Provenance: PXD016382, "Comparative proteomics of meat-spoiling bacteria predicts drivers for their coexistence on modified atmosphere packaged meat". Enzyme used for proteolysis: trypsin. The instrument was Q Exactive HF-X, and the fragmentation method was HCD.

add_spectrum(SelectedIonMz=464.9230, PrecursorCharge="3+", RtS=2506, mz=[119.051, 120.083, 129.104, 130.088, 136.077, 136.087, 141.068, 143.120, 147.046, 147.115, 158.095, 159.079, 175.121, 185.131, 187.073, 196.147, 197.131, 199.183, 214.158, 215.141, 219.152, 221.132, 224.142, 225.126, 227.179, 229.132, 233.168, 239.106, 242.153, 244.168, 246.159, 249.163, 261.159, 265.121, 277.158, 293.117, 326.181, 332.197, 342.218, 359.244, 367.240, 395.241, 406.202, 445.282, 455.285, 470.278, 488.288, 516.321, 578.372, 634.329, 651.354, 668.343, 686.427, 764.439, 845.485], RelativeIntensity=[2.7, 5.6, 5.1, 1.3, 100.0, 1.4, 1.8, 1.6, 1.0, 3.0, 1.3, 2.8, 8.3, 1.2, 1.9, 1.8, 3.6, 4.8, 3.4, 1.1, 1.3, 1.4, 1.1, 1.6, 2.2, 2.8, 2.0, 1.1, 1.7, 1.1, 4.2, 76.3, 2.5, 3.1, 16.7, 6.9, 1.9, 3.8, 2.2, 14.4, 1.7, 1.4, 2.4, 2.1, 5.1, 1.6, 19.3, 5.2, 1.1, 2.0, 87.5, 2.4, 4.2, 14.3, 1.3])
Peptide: FTHSLGVYEIAR - 85%; anything else - 15%
PTMs: none
Chemical formula: C64H97N17O18
Marked peaks: {"175.12": "y1", "246.16": "y2", "359.24": "y3", "488.29": "y4", "651.35": "y5", "326.18": "y5^2", "158.10": "y1-17", "229.13": "y2-17", "342.22": "y3-17", "470.28": "y4-18", "634.33": "y5-17", "221.13": "a2", "185.13": "int IA", "265.12": "int YE-28", "293.12": "int YE", "406.20": "int YEI", "120.08": "immonium F", "136.08": "immonium Y"}